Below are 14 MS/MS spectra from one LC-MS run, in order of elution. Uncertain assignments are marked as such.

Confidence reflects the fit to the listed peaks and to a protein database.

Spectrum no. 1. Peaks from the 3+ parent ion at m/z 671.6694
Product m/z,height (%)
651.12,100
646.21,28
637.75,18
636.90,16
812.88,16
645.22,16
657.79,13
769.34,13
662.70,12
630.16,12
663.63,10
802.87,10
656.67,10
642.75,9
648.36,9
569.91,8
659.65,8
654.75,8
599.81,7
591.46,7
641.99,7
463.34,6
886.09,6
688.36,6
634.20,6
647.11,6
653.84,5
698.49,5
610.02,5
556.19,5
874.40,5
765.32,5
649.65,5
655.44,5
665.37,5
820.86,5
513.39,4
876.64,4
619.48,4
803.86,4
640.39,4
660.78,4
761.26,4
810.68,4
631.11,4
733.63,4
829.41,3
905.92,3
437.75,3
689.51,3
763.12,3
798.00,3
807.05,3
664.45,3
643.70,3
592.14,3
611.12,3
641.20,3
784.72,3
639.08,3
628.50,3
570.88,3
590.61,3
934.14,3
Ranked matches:
- (+57.02)-LEMDLKDLEAHIDTANK, very low, 5%
- LEM(+57.02)DLKDLEAHIDTANK, very low, 5%
- LEMDLKD(+57.02)LEAHIDTANK, very low, 5%
- LEMD(+57.02)LKDLEAHIDTANK, very low, 5%
Same sequence; the site is what is uncertain.
Explained peaks (first sequence):
769.34 → b6-H2O

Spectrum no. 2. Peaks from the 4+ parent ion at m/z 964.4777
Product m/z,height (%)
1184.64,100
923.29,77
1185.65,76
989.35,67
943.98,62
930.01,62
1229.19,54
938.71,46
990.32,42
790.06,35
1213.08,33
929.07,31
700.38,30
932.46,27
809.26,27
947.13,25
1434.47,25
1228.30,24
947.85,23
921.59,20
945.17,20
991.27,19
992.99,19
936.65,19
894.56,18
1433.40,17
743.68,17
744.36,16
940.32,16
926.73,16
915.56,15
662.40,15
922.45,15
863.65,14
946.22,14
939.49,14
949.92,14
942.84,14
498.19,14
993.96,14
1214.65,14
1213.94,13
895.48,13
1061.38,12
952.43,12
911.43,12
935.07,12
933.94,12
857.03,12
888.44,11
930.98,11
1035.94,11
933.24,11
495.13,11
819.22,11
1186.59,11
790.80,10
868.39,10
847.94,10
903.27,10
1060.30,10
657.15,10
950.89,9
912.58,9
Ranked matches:
- N(+0.98)QNLVGFKLPELSEAAEQDKGVSPELAPAAEEEESK, very low, 20%
- NQN(+0.98)LVGFKLPELSEAAEQDKGVSPELAPAAEEEESK, very low, 15%
- NQ(+0.98)NLVGFKLPELSEAAEQDKGVSPELAPAAEEEESK, very low, 5%
- NQNLVGFKLPELSEAAEQDKGVSPELAPAAEEEESK at M+1, very low, 5%
Explained peaks (first sequence):
989.35 → y9
1060.30 → y10
700.38 → y13++
857.03 → b16++
921.59 → b17++
990.32 → y9 isotope

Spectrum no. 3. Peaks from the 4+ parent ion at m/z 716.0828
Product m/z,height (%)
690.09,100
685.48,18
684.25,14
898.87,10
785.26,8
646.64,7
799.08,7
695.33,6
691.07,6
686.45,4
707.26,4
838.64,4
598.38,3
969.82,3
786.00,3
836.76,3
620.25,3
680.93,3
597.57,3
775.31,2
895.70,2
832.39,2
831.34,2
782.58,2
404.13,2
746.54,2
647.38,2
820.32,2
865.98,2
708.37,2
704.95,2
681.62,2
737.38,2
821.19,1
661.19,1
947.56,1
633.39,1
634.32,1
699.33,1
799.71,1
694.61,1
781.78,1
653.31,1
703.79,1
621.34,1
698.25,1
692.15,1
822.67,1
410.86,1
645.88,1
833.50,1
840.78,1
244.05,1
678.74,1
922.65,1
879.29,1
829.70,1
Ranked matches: unassigned

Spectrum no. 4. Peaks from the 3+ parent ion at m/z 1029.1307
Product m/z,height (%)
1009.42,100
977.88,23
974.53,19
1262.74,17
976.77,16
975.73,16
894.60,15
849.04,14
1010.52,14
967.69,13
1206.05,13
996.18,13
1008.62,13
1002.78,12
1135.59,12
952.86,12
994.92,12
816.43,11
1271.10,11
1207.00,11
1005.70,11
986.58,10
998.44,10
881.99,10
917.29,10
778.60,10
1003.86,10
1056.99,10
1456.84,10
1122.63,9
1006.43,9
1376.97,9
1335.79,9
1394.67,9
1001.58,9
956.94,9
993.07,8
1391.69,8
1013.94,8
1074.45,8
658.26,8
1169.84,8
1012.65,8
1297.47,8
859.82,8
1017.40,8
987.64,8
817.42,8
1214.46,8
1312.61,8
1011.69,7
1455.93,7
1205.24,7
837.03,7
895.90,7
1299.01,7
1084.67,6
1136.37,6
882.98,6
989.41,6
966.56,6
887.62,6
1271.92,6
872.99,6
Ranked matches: unknown

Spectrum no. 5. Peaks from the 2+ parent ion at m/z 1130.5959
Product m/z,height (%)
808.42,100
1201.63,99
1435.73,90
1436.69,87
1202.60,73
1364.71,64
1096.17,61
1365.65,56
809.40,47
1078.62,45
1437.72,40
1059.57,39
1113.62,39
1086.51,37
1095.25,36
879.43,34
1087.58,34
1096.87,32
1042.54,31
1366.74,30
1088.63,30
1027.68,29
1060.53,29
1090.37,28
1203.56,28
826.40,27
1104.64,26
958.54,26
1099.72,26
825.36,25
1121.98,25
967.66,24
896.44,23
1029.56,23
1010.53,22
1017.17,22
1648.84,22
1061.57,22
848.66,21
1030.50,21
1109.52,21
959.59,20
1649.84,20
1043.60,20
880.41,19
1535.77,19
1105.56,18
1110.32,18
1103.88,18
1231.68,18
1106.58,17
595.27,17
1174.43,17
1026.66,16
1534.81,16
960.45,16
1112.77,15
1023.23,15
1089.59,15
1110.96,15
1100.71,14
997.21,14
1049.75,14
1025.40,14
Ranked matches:
- QLQELNVAYN(+0.98)GAGDTVALALAK, fairly high, 85%
Explained peaks:
958.54 → y10
1029.56 → y11
1086.51 → y12
1201.63 → y13
1364.71 → y14
1435.73 → y15
1534.81 → y16
1648.84 → y17
825.36 → b7
896.44 → b8
1059.57 → b9
1174.43 → b10
1231.68 → b11
595.27 → b5-NH3
808.42 → b7-NH3
879.43 → b8-NH3
1042.54 → b9-NH3
809.40 → b7-NH3 isotope
880.41 → b8-NH3 isotope
959.59 → y10 isotope
1043.60 → b9-NH3 isotope
1060.53 → b9 isotope
1202.60 → y13 isotope
1365.65 → y14 isotope
1436.69 → y15 isotope
1535.77 → y16 isotope
1649.84 → y17 isotope

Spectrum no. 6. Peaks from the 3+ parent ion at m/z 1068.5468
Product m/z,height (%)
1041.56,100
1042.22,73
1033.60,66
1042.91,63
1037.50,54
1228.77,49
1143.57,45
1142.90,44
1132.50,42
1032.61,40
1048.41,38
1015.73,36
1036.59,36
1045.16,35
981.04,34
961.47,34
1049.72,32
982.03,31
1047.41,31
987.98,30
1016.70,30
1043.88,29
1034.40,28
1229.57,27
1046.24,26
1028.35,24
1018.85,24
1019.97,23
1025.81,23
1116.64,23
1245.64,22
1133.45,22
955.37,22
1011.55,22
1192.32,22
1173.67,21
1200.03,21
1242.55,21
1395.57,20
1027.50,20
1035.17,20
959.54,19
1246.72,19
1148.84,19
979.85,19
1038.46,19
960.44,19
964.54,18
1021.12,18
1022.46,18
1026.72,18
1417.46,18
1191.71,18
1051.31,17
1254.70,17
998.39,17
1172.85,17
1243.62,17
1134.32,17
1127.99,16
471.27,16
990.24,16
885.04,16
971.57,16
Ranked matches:
- EKNPLLYLTGIQTDQAGDISC(+57.02)TAEINPLK at M+1, low, 50%
- EKN(+0.98)PLLYLTGIQTDQAGDISC(+57.02)TAEINPLK, very low, 30%
Explained peaks (first sequence):
471.27 → y4
1132.50 → y10
1417.46 → y13
981.04 → y18++
1037.50 → y19++
1116.64 → y21++
1254.70 → y23++
971.57 → b8
1242.55 → b11
979.85 → b18++
1245.64 → y11 or b23++
1133.45 → y10 isotope
1243.62 → b11 isotope

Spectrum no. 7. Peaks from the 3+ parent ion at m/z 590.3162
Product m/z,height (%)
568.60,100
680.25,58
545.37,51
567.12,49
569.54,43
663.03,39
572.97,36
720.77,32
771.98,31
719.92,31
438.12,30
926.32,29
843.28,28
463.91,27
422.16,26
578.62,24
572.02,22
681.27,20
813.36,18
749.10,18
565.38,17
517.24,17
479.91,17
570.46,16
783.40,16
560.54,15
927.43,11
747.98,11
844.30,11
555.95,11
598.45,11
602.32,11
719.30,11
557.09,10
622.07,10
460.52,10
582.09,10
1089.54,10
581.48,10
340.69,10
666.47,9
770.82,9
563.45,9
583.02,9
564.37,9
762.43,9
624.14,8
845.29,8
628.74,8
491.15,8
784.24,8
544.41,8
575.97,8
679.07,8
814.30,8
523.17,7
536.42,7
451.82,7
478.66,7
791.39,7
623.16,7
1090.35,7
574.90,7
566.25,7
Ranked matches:
- LLETIDQLYLEYAK(+57.02), very low, 35%
Explained peaks:
438.12 → y3
567.12 → y4
680.25 → y5
340.69 → y5++
843.28 → y6
422.16 → y6++
478.66 → y7++
771.98 → y12++
813.36 → b7
926.32 → b8
463.91 → b8++
1089.54 → b9
545.37 → b9++
666.47 → b11++
747.98 → b12++
783.40 → b13++
536.42 → b9-H2O++
681.27 → y5 isotope
814.30 → b7 isotope
844.30 → y6 isotope
927.43 → b8 isotope
1090.35 → b9 isotope

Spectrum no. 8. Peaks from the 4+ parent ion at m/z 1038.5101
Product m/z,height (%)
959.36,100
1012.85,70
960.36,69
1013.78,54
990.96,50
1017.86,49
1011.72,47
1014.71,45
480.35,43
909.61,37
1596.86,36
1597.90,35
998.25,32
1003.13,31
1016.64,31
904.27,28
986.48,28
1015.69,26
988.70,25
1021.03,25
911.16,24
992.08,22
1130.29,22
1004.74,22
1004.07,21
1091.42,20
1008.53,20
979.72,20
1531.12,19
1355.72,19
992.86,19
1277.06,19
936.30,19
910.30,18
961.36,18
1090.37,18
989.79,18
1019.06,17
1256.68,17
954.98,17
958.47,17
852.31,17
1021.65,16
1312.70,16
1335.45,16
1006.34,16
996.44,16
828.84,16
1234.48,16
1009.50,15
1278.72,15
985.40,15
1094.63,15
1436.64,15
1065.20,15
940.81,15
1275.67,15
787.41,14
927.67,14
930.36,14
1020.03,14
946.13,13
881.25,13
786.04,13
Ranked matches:
- TQLEQLYQWAQVKPNSNQVNLASC(+57.02)C(+57.02)VMPPDLTAFAK at M+1, very low, 25%
- TQLEQLYQWAQVKPN(+0.98)SNQVNLASC(+57.02)C(+57.02)VMPPDLTAFAK, very low, 5%
Explained peaks (first sequence):
959.36 → y9
480.35 → y9++
1090.37 → y10
1596.86 → y14
1531.12 → b26++
986.48 → b8-H2O
960.36 → y9 isotope
1597.90 → y14 isotope

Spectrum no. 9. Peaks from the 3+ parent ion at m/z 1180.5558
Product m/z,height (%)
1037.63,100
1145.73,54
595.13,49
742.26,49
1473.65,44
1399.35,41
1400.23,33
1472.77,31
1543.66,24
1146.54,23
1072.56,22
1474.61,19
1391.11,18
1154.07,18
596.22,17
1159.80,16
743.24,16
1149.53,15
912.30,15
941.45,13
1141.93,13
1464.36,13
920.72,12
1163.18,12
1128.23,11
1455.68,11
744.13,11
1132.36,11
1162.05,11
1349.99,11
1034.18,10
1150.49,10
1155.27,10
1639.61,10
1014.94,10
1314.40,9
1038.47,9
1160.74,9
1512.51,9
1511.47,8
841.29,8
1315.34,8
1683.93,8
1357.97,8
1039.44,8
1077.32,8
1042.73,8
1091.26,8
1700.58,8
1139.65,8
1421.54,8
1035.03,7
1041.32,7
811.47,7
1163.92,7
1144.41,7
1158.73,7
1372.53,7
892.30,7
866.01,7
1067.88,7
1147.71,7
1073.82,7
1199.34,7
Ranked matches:
- QHTVVDDAWFC(+57.02)NLITVQGPGTSAEAVFPC(+57.02)YR at M+1, fairly high, 90%
Explained peaks:
595.13 → y4
742.26 → y5
841.29 → y6
912.30 → y7
1041.32 → y8
1511.47 → y14
1639.61 → y15
920.72 → y17++
1372.53 → y24++
1473.65 → b12
1014.94 → b17++
1042.73 → b18++
1091.26 → b19++
1314.40 → b24++
1349.99 → b25++
1399.35 → b26++
1472.77 → b27++
811.47 → y15-H2O++
941.45 → b16-H2O++
596.22 → y4 isotope
743.24 → y5 isotope
1474.61 → b12 isotope

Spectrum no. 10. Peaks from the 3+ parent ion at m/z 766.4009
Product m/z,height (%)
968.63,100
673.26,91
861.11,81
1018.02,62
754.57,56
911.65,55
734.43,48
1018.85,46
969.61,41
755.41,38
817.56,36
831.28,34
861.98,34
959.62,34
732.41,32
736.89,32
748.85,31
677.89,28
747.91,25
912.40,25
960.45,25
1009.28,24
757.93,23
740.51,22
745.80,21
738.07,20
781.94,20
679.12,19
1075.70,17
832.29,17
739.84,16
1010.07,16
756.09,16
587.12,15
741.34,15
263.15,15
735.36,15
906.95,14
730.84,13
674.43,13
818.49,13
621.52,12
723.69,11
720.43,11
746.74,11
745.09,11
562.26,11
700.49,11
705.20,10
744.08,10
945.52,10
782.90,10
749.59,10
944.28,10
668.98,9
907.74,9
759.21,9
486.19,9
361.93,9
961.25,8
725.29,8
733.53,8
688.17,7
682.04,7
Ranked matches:
- FDVNTSAVQVLIEH(+57.02)IGNLDR, very low, 35%
- FDVNTSAVQVLIEHIGNLD(+57.02)R, very low, 25%
- FDVNTSAVQVLIE(+57.02)HIGNLDR, very low, 15%
Same sequence; the site is what is uncertain.
Explained peaks (first sequence):
562.26 → y9++
732.41 → y12++
781.94 → y13++
817.56 → y14++
861.11 → y15++
911.65 → y16++
968.63 → y17++
1018.02 → y18++
1075.70 → y19++
263.15 → b2
945.52 → b9-NH3

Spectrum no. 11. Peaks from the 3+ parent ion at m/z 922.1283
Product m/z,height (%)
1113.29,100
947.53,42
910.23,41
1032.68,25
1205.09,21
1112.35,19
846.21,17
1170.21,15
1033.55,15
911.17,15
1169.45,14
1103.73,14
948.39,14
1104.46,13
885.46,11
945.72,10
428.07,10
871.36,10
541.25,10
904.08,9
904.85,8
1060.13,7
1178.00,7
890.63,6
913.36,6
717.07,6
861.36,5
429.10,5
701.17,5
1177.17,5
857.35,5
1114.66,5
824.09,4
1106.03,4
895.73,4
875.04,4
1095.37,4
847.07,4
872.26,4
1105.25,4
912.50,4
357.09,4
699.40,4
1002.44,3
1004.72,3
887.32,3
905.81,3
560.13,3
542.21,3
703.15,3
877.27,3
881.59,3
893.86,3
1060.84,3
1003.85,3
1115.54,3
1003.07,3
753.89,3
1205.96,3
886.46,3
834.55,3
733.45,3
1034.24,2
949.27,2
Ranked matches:
- DLQAIC(+57.02)GLSC(+57.02)DELSSMVLE(+57.02)LKGLR, very low, 20%
- DLQAIC(+57.02)GLSC(+57.02)DELSSMVLELK(+57.02)GLR, very low, 10%
Same sequence; the site is what is uncertain.
Explained peaks (first sequence):
885.46 → y7
824.09 → y14++
904.08 → y15++
947.53 → y16++
1032.68 → y18++
1112.35 → y19++
1169.45 → y20++
1205.09 → y21++
846.21 → y22+++
357.09 → b3
428.07 → b4
541.25 → b5
701.17 → b6
871.36 → b8
1103.73 → y19-H2O++
542.21 → b5 isotope
872.26 → b8 isotope
886.46 → y7 isotope

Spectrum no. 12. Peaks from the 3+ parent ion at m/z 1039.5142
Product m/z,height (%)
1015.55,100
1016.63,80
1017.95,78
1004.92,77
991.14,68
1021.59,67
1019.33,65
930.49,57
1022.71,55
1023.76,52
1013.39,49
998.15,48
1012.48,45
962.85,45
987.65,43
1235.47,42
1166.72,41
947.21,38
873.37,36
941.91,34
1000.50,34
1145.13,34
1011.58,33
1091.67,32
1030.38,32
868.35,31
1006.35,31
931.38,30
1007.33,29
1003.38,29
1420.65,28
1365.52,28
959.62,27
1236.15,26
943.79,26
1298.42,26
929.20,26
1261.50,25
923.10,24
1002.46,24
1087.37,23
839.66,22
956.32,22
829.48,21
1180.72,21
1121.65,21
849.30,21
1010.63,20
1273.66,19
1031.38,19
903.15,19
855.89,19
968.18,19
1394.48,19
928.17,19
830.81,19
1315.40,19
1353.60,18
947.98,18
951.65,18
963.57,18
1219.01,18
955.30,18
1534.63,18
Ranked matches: no peptide assigned

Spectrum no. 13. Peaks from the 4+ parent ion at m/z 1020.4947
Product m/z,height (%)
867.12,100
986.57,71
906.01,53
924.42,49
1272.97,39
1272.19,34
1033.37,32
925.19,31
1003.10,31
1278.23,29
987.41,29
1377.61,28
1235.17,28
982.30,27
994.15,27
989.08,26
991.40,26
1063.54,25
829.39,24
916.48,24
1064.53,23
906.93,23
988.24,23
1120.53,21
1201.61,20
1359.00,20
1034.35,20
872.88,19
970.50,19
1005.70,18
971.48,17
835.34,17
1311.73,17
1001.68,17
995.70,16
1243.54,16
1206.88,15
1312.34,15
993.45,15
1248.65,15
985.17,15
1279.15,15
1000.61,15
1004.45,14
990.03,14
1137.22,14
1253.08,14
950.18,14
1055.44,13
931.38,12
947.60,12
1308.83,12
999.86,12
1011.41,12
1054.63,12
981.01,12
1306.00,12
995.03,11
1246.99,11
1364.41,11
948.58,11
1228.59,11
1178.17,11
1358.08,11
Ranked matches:
- (+57.02)-AHFNLDESGVLSLDRVESVFETLVEDSPEEESTLTK, very low, 25%
- AH(+57.02)FNLDESGVLSLDRVESVFETLVEDSPEEESTLTK, very low, 15%
Same sequence; the site is what is uncertain.
Explained peaks (first sequence):
1033.37 → y9
1120.53 → y10
1364.41 → y12
1272.19 → y34+++
970.50 → b17++
1063.54 → b19++
1137.22 → b20++
1201.61 → b21++
1308.83 → b23++
1358.08 → b24++
906.01 → b16++ or b24+++
1034.35 → y9 isotope

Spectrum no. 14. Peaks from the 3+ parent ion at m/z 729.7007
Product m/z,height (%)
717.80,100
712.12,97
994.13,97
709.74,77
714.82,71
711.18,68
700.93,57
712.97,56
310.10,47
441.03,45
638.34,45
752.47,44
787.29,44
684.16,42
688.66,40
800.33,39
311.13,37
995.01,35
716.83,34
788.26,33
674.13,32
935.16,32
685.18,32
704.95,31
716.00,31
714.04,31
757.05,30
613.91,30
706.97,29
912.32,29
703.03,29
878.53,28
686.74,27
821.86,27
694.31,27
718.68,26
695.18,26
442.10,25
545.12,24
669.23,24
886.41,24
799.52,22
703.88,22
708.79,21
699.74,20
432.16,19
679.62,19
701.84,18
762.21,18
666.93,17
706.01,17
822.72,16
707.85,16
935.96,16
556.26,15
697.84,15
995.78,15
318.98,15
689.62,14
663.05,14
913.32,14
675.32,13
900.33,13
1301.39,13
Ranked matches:
- IEAELQDIC(+57.02)NDVLELLD(+57.02)K, medium, 70%
Explained peaks:
318.98 → y2
432.16 → y3
545.12 → y4
674.13 → y5
787.29 → y6
886.41 → y7
638.34 → y10++
752.47 → y12++
556.26 → b5
684.16 → b6
912.32 → b8
1301.39 → b11
700.93 → b12++
757.05 → b13++
821.86 → b14++
878.53 → b15++
935.16 → b16++
675.32 → y5 isotope
913.32 → b8 isotope

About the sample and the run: Protein digestion was performed with trypsin. Ion dissociation was performed by CID. The fragment scans are low resolution (about ±0.5 m/z).